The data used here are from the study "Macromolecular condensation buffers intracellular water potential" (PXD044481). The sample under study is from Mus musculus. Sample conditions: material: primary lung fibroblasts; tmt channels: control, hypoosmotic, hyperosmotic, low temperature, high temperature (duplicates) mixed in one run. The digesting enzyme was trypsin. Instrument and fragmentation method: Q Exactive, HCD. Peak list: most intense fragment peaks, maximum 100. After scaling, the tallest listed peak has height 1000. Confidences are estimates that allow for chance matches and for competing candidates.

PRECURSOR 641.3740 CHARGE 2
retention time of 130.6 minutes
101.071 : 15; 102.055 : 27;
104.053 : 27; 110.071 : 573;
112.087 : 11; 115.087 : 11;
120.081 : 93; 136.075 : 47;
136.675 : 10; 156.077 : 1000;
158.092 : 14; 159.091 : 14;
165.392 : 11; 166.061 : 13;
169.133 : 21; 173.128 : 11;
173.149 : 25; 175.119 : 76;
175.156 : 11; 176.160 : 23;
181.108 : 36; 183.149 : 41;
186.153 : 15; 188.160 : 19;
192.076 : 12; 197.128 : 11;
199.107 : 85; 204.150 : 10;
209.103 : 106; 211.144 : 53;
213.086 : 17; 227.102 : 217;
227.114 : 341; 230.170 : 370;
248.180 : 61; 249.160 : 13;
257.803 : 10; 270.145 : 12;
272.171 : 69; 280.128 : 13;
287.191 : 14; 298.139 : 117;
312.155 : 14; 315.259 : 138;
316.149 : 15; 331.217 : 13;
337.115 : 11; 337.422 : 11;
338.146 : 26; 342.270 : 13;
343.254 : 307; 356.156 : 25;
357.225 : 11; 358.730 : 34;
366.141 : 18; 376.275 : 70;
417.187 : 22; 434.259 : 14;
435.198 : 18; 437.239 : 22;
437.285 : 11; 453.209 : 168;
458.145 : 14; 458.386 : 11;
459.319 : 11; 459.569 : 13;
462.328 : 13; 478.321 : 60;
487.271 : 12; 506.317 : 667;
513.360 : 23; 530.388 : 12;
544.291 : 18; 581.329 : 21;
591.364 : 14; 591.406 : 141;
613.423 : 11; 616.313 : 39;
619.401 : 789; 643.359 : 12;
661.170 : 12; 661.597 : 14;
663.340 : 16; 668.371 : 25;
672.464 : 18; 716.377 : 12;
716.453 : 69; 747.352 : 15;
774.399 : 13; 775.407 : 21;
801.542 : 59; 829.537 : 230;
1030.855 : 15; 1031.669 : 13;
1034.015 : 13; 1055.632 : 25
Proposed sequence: (+229.16)-IYIPLDYR
Posterior probability: 90%
PTMs: a TMT 6/10/11-plex tag on the N-terminus; Monoisotopic mass: 1280.7332 Da; Precursor error: +0.2 ppm; Explained intensity: 45%; Backbone bonds with an ion: 6 of 7; Organism: Mus musculus; Stretches of unproven order: D6-Y7
Peaks accounted for: 112.087 is imm R-NH3, 136.075 is imm Y, 158.092 is y1-NH3, 175.119 is y1, 230.170 is tag ion, 315.259 is a1, 343.254 is b1, 435.198 is y3-H2O, 453.209 is y3, 478.321 is a2, 506.317 is b2, 591.406 is a3, 619.401 is b3, 663.340 is y5, 716.453 is b4, 801.542 is a5, 829.537 is b5